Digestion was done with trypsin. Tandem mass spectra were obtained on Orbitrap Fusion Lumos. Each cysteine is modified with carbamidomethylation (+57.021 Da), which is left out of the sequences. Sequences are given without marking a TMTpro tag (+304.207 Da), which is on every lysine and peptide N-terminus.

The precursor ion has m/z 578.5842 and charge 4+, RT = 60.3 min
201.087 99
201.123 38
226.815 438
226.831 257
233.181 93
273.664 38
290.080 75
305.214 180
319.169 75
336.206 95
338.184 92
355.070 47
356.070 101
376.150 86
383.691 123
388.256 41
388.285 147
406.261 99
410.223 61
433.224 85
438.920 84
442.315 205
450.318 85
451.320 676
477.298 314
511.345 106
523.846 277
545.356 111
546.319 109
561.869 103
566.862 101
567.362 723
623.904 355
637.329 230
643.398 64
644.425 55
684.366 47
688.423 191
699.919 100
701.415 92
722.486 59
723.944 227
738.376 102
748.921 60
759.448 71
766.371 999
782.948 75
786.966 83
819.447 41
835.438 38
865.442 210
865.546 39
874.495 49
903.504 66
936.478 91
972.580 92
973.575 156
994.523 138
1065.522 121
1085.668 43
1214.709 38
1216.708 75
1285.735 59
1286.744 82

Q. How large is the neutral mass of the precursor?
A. Take the m/z, subtract 1.00728, multiply what remains by 4, and you get 2310.308 Da.

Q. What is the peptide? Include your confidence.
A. TACEVAEISYKK (0.99)

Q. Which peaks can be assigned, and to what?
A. [(766.371, "b4"), (567.362, "y4++"), (451.320, "y1"), (623.904, "y5++"), (477.298, "b2"), (523.846, "y3++"), (637.329, "b3"), (723.944, "y7++"), (865.442, "b5"), (442.315, "y2++"), (688.423, "y6++"), (305.214, "intact tag"), (1065.522, "b7"), (738.376, "a4"), (201.087, "AE internal"), (406.261, "b1"), (936.478, "b6"), (290.080, "CE internal"), (201.123, "IS internal")]